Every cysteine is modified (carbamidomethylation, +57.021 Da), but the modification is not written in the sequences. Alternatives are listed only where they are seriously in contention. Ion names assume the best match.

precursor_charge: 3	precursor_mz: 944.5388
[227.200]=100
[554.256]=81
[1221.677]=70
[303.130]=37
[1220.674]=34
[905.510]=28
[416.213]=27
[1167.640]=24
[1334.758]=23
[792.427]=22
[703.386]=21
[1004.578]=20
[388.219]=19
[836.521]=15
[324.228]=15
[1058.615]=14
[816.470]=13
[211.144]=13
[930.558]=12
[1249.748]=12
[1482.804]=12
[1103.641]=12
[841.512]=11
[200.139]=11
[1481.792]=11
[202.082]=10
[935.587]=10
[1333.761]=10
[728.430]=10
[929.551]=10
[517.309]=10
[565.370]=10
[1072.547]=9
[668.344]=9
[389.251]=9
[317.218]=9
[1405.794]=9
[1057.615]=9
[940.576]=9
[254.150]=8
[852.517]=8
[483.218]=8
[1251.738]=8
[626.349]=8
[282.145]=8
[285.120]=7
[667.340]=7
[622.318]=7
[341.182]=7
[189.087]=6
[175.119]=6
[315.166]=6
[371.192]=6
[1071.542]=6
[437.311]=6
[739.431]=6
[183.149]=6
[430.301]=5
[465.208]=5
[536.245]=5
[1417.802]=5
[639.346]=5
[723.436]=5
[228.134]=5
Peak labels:
317.218 → y3
430.301 → y4
792.427 → y7
905.510 → y8
1004.578 → y9
1167.640 → y10
1481.792 → y13
189.087 → b2
303.130 → b3
416.213 → b4
626.349 → b6
739.431 → b7
852.517 → b8
1251.738 → b12
728.430 → y7-CH4SO
841.512 → y8-CH4SO
940.576 → y9-CH4SO
1103.641 → y10-CH4SO
1417.802 → y13-CH4SO
285.120 → b3-H2O
1333.761 → b13-NH3
388.219 → a4
315.166 → int SNI
324.228 → int IPI
437.311 → int IPII
565.370 → int PIILQ
1482.804 → y13 13C
Candidate: TSNIPIILQSALVSNLYVISQM(+15.99)LAVK
How sure: confident
Could also be: none found
Mods: oxidation on M22
Elemental formula: C128H219N31O38S
Mass error: +2.4 ppm
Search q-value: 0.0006
Observed mass: 2830.595 Da
Termini: one end was not made by the enzyme

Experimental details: Material from Drosophila melanogaster was analysed. Recorded for this sample: material: ovary; extract: streptavidin-enriched biotinylated peptides. For digestion, trypsin was used. Note that the data were acquired on Orbitrap Eclipse with HCD fragmentation.